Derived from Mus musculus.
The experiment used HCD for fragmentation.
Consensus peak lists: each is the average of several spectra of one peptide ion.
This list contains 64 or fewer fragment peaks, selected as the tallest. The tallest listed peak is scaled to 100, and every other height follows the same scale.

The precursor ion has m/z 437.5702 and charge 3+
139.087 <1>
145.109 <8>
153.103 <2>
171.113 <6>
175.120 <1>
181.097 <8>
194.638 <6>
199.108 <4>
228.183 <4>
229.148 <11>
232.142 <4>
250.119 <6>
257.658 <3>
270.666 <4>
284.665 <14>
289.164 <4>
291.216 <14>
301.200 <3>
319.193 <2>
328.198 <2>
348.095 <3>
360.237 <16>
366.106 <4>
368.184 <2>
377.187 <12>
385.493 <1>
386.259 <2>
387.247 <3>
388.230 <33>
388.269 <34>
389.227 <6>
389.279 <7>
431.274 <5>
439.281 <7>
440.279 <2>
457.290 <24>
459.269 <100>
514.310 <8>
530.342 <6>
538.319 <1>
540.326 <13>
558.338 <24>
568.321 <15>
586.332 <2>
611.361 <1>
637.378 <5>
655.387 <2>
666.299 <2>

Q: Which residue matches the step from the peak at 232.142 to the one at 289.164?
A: The difference is 57.022, which corresponds to glycine (G), residue mass 57.021.

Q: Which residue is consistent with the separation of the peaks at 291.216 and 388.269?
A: Peak-to-peak difference 97.053; matches proline (P), residue mass 97.053.

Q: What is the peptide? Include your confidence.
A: [iTRAQ4plex]-SGVAVPTS[Phospho]PK[iTRAQ4plex] - secure, 98%

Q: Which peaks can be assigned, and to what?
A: {"y1": 291.216, "y2": 388.269, "y2^2+": 194.638, "y5^2+": 377.187, "b1": 232.142, "b2": 289.164, "b3": 388.230, "b4": 459.269, "b5": 558.338, "b6": 655.387, "y3-98": 457.290, "y3-98^2+": 229.148, "y5-98^2+": 328.198, "y5-18^2+": 368.184, "b5-18": 540.326, "b6-18": 637.378, "a3": 360.237, "a4": 431.274, "a5": 530.342, "internal VA": 171.113, "internal PT-18": 181.097, "internal PT": 199.108, "internal PTS[Phospho]-18": 348.095, "internal PTS[Phospho]": 366.106, "tag ion": 145.109, "b3 isotope": 389.227, "y2 isotope": 389.279}

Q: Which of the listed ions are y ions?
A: y1, y2 and y5.

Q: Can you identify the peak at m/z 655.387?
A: m/z 655.387, ion b6, the first 6 residues (SGVAVP), charge 1+.